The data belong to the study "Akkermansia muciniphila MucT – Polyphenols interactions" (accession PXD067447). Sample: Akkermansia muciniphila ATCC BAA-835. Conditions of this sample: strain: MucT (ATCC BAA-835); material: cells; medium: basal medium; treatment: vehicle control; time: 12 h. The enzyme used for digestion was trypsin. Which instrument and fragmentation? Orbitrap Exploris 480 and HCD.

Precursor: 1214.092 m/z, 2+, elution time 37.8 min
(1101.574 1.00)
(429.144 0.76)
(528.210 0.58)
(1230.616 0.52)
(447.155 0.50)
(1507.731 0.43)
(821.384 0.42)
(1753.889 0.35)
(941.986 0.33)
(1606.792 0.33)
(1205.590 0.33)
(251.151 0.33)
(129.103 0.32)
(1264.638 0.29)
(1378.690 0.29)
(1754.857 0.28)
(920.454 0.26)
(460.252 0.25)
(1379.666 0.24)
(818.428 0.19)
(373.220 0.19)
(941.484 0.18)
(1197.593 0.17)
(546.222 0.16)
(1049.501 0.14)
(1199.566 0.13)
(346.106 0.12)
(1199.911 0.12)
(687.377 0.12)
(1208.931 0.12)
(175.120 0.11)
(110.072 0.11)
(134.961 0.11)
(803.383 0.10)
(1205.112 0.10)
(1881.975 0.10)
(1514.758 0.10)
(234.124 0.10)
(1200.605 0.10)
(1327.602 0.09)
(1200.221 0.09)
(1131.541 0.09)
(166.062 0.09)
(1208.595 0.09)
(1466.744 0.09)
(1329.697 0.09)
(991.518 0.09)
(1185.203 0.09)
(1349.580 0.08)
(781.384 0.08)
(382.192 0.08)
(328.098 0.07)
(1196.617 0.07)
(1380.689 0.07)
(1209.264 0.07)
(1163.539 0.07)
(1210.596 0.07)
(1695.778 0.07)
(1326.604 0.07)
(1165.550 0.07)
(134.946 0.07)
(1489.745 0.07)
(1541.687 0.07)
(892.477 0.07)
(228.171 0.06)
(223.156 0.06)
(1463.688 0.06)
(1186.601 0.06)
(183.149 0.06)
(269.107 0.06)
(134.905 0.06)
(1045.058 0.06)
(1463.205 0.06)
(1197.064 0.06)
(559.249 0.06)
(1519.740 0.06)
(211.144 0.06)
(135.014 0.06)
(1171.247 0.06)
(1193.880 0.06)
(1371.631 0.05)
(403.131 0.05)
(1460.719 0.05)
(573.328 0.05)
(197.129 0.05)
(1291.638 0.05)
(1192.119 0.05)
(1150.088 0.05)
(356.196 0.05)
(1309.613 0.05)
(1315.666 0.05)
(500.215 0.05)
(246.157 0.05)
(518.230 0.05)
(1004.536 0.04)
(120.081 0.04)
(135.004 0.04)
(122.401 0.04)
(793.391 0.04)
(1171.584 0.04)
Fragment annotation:
y10: 1101.57
b4-H2O: 429.14
b5-H2O: 528.21
b4: 447.16
y13: 1507.73
b7: 821.38
y15: 1753.89
y16 2+ 13C: 941.99
y14: 1606.79
precursor-NH3 2+: 1205.59
y11: 1264.64
y12: 1378.69
b8: 920.45
y4: 460.25
y7: 818.43
y3: 373.22
y16 2+: 941.48
b5: 546.22
b9: 1049.50
b3: 346.11
y6: 687.38
y1: 175.12
b7-H2O: 803.38
y16: 1881.98
b11 13C: 1327.60
b3-H2O: 328.10
b10: 1163.54
b11: 1326.60
internal VK: 228.17
y5: 573.33
y3-NH3: 356.20
a5: 518.23
y9: 1004.54
imm F: 120.08
a7: 793.39
Candidates:
  (+26)-CSETVKFVENYPSVMNISPTR [fairly high]
Calculated monoisotopic mass: 2426.1610 Da
Intensity explained: 57%
Cleavages seen: 16 of 20